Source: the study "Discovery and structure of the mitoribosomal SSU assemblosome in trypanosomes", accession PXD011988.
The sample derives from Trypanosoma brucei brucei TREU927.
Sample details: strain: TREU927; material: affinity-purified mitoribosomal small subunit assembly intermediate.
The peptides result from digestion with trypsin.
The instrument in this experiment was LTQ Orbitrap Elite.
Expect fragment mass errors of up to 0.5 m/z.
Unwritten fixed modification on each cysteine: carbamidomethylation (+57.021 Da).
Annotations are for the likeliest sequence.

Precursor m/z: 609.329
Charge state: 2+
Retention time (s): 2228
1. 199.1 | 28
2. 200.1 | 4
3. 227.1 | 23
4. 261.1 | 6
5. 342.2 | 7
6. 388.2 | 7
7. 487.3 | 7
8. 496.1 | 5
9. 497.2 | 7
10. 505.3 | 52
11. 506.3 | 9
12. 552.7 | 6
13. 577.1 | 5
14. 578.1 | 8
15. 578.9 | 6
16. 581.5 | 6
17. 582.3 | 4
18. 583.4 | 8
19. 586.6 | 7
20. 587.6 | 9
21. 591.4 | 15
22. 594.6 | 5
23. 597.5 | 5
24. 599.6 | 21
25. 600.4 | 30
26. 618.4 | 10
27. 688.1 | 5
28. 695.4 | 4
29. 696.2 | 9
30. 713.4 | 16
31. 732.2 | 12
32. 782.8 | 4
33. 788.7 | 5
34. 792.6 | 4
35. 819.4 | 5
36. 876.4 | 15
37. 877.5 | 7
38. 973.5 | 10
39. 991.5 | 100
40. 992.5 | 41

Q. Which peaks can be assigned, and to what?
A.
261.1	y3
505.3	y5
618.4	y6
732.2	y7
819.4	y8
876.4	y9
991.5	y10
552.7	y11^2+
227.1	b2
342.2	b3
713.4	b7
973.5	y10-H2O
583.4	b6-NH3
695.4	b7-H2O
199.1	a2
600.4	parent-H2O^2+
506.3	y5 13C
877.5	y9 13C
992.5	y10 13C

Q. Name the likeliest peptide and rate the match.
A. LIDGSNLPFGGK (confidence 99%)

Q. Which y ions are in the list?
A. y3, y5, y6, y7, y8, y9, y10 and y11.

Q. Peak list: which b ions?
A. b2, b3 and b7.